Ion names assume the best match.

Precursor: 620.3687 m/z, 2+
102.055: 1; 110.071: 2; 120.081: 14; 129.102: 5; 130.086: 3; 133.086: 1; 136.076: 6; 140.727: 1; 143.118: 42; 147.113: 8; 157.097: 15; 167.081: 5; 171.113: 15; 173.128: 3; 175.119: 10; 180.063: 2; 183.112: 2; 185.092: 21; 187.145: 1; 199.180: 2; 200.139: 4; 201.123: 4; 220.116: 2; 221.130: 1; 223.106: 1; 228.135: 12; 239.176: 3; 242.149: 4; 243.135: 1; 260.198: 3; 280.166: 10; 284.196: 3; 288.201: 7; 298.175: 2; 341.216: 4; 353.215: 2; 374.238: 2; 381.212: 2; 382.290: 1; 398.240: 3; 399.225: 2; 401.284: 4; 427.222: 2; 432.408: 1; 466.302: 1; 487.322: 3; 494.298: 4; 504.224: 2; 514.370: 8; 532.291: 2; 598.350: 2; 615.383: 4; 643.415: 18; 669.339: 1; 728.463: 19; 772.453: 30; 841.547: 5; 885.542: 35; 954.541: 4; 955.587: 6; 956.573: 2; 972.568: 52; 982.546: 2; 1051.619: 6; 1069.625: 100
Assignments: y1 +R (175.119), y2 +L (288.201), y3 +I (401.284), y4 +L (514.370), y5 +E (643.415), y6 +E (772.453), y7 +L (885.542), y8 +S (972.568), y9 +P (1069.625), b2 +GL (171.113), y9-H2O (1051.619), a2 (143.118), int PS-CO (157.097), int PS-H2O (167.081), int SL-CO (173.128), int SL-H2O (183.112), int PS (185.092), int SL (201.123), int LE (243.135), int LPS-H2O (280.166), int LPS (298.175), int PSLE (427.222), E immonium (102.055)
Suggested sequence: GLPSLEELILR
Assignment confidence: secure, 99%
Mods: none
Formula: C56H98N14O17
Precursor error: -0.5 ppm
Explained intensity: 72%
Protein match: Epiphycan (epyc, B0S5X0)
Residues: 579-589
Taxon: Danio rerio
Neutral mass: 1238.723 Da
Termini: one end was not made by the enzyme

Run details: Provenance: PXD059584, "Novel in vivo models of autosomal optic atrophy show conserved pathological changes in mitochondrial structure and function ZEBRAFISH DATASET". Sample: Danio rerio. Experimental condition: material: larval heads. Digested with trypsin. Acquisition instrument: Q Exactive. Where isotope peaks gave a fragment's charge, it was converted to its singly charged m/z.